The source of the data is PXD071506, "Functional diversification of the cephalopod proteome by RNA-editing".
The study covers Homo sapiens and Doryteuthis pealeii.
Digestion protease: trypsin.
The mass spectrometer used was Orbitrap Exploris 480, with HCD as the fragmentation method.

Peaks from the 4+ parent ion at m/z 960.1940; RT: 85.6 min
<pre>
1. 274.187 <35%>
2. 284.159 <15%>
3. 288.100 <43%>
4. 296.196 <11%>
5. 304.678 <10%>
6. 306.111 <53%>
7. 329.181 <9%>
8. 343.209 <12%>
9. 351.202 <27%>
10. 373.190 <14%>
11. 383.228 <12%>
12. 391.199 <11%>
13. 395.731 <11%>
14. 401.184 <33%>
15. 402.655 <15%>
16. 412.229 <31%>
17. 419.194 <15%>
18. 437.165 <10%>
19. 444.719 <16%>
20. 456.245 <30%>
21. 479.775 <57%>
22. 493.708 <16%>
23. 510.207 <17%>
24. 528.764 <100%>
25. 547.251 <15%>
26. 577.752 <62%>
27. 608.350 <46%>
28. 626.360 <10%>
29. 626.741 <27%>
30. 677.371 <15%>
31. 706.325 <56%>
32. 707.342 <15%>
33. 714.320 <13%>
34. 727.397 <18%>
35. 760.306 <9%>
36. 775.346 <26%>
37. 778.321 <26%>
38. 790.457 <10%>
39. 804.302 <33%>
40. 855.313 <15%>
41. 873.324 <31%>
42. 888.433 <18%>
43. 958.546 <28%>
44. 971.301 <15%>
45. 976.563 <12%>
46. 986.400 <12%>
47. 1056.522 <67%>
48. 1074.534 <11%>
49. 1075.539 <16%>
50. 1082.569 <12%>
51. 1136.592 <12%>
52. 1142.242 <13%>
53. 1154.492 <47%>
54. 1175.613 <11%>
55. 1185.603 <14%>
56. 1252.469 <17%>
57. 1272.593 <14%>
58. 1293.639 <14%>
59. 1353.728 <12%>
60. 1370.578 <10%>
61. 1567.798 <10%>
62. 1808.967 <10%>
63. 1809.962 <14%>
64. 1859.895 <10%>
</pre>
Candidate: AM(ox)SLQC(cam)APTEKPLSDTIKSPVVSEPAIS(ph)PVS(ph)S(ph)VR
Reliability: probable
Chemical formula: C154H264N41O62P3S2; Monoisotopic mass: 3836.7420 Da; Intensity explained: 52%; Backbone bonds with an ion: 10 of 33; Source protein: Neurofilament protein (NF220, Q25388); Measured neutral mass: 3836.747 Da
Peak identities:
<pre>
1. 274.187 <35%> "y2"
2. 284.159 <15%> "SPV internal"
3. 288.100 <43%> "b3-H2O"
4. 296.196 <11%> "PVV internal"
5. 304.678 <10%> "n/a"
6. 306.111 <53%> "b3"
7. 329.181 <9%> "SLQ internal"
8. 343.209 <12%> "y3-H3PO4"
9. 351.202 <27%> "n/a"
10. 373.190 <14%> "n/a"
11. 383.228 <12%> "SPVV internal"
12. 391.199 <11%> "a4"
13. 395.731 <11%> "n/a"
14. 401.184 <33%> "b4-H2O"
15. 402.655 <15%> "y6^2+"
16. 412.229 <31%> "n/a"
17. 419.194 <15%> "b4"
18. 437.165 <10%> "y7-H3PO4^2+"
19. 444.719 <16%> "n/a"
20. 456.245 <30%> "PTEK internal"
21. 479.775 <57%> "n/a"
22. 493.708 <16%> "y8-H3PO4^2+"
23. 510.207 <17%> "y4-H3PO4"
24. 528.764 <100%> "n/a"
25. 547.251 <15%> "b5"
26. 577.752 <62%> "y10-H3PO4^2+"
27. 608.350 <46%> "n/a"
28. 626.360 <10%> "n/a"
29. 626.741 <27%> "y10^2+"
30. 677.371 <15%> "n/a"
31. 706.325 <56%> "y6-H3PO4"
32. 707.342 <15%> "n/a"
33. 714.320 <13%> "b7-CH4SO"
34. 727.397 <18%> "n/a"
35. 760.306 <9%> "b7-H2O"
36. 775.346 <26%> "n/a"
37. 778.321 <26%> "b7"
38. 790.457 <10%> "n/a"
39. 804.302 <33%> "y6"
40. 855.313 <15%> "n/a"
41. 873.324 <31%> "y7-H3PO4"
42. 888.433 <18%> "n/a"
43. 958.546 <28%> "n/a"
44. 971.301 <15%> "y7"
45. 976.563 <12%> "n/a"
46. 986.400 <12%> "y8-H3PO4"
47. 1056.522 <67%> "n/a"
48. 1074.534 <11%> "n/a"
49. 1075.539 <16%> "n/a"
50. 1082.569 <12%> "n/a"
51. 1136.592 <12%> "n/a"
52. 1142.242 <13%> "n/a"
53. 1154.492 <47%> "y10-H3PO4"
54. 1175.613 <11%> "n/a"
55. 1185.603 <14%> "b22^2+"
56. 1252.469 <17%> "y10"
57. 1272.593 <14%> "n/a"
58. 1293.639 <14%> "b24^2+"
59. 1353.728 <12%> "n/a"
60. 1370.578 <10%> "y12-H3PO4"
61. 1567.798 <10%> "n/a"
62. 1808.967 <10%> "n/a"
63. 1809.962 <14%> "n/a"
64. 1859.895 <10%> "b17"
</pre>